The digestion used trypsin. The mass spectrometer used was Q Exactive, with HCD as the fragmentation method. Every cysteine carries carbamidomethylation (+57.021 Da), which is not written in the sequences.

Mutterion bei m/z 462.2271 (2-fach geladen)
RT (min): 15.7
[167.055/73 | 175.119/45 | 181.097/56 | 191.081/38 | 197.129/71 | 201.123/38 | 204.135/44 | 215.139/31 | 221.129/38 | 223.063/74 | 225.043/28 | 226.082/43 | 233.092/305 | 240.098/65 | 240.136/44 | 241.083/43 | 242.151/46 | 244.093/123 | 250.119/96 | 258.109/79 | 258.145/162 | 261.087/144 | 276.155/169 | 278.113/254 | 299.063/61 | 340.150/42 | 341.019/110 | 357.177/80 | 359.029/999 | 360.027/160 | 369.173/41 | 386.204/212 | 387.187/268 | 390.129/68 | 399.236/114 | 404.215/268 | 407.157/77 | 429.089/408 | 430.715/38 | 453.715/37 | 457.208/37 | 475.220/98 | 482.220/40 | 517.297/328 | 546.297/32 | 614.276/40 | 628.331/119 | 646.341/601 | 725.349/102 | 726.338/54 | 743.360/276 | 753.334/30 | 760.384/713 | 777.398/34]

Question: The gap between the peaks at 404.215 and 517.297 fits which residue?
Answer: Gap: 113.082 | Match: leucine or isoleucine (L/I) | Residue mass: 113.084

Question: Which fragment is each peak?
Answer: 276.155 y2 +EK; 404.215 y3 +Q; 517.297 y4 +I; 646.341 y5 +E; 760.384 y6 +N; 278.113 b2 +YN; 407.157 b3 +E; 258.145 y2-18; 386.204 y3-18; 387.187 y3-17; 628.331 y5-18; 743.360 y6-17; 261.087 b2-17; 390.129 b3-17; 250.119 a2; 453.715 prec-17^2; 226.082 NE-18 internal; 240.098 QE-18 internal; 242.151 IQ internal; 244.093 NE internal; 258.109 QE internal; 357.177 NEI internal

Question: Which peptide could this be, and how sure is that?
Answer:
  YNEIQEK - 0.99

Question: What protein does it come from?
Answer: Superoxide dismutase [Fe] (sodB, O67470), residues 40 to 46.

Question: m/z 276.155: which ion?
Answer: The ion y2 accounts for m/z 276.155: the last 2 residues (EK), charge 1+.